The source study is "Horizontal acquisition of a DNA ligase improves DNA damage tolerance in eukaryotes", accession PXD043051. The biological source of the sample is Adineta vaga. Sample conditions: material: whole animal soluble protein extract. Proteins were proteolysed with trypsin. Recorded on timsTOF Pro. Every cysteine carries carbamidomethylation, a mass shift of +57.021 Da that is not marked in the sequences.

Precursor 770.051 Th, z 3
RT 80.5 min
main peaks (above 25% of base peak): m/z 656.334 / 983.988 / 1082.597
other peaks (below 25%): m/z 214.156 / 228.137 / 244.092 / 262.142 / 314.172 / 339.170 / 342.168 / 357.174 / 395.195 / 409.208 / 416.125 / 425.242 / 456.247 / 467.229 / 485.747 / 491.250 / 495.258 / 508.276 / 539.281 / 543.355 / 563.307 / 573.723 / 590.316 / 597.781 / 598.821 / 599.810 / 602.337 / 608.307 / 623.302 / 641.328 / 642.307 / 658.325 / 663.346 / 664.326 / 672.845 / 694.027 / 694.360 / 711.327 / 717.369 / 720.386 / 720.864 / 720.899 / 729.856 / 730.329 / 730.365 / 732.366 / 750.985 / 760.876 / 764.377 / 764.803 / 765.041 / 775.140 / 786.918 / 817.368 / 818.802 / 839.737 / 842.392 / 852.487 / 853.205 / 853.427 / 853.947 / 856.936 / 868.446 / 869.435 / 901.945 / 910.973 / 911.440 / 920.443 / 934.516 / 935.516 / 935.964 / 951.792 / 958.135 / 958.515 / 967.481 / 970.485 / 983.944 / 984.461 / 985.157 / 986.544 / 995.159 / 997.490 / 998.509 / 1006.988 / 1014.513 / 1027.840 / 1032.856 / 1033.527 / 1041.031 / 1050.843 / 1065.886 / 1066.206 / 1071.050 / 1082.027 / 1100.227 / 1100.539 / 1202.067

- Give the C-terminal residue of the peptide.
  K, that is, lysine.

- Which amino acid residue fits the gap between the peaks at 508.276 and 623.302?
  The interval measures 115.026 and matches aspartate (D), residue mass 115.027.

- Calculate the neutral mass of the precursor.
  The expression (m/z − 1.00728) × 3 evaluates to 2307.131 Da.

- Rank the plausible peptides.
  (+42.01)-ADLPSDKVDEAKQVFDVFDK
How sure: 99%

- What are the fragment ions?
  y2	262.14
a3	314.17
b3	342.17
y3	409.21
y4-NH3	491.25
y4	508.28
y9²⁺	563.31
y10-NH3²⁺	590.32
y10²⁺	598.82
y5	623.30
b12²⁺	656.33
y11²⁺	663.35
y18³⁺	694.03
y12²⁺	720.86
y19³⁺	732.37
b14-H2O²⁺	760.88
prec-NH3³⁺	764.38
b8	868.45
y7	869.44
y17²⁺	983.99
y8	997.49